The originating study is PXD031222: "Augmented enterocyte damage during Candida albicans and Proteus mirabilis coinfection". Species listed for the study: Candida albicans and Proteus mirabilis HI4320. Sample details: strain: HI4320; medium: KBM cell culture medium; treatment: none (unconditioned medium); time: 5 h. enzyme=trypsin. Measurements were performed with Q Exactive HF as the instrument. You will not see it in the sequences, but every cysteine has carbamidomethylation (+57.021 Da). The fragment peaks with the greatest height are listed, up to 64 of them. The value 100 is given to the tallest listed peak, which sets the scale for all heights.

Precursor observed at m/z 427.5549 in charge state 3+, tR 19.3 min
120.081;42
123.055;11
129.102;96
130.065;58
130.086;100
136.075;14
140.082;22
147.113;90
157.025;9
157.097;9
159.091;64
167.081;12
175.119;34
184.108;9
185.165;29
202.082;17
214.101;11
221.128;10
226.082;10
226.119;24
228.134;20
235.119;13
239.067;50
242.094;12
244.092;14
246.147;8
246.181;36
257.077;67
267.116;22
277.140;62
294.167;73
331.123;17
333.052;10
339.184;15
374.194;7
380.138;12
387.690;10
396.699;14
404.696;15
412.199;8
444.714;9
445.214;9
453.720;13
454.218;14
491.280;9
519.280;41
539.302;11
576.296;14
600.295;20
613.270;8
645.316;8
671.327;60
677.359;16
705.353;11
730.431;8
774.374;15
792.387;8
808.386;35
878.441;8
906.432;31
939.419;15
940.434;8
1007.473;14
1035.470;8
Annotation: 129.10: y1-H2O, 130.09: y1-NH3, 147.11: y1, 159.09: immonium W, 246.18: y2, 277.14: b2-NH3, 294.17: b2, 331.12: SNE internal, 374.19: b3-NH3, 387.69: b6-H2O++, 396.70: b6++, 412.20: PQW internal, 444.71: b7-H2O++, 445.21: b7-H2O++ isotope, 453.72: b7++, 454.22: b7++ isotope, 491.28: a4, 519.28: b4, 576.30: y5, 613.27: PQWSN internal, 677.36: a5, 705.35: b5, 774.37: b6-H2O, 792.39: b6, 878.44: a7, 906.43: b7, 1007.47: a8, 1035.47: b8
Sequences that fit:
1) HRPQWSNEVK (secure, 99%)
Modifications: none
Share of listed intensity explained: 52%
Neutral mass: 1279.643 Da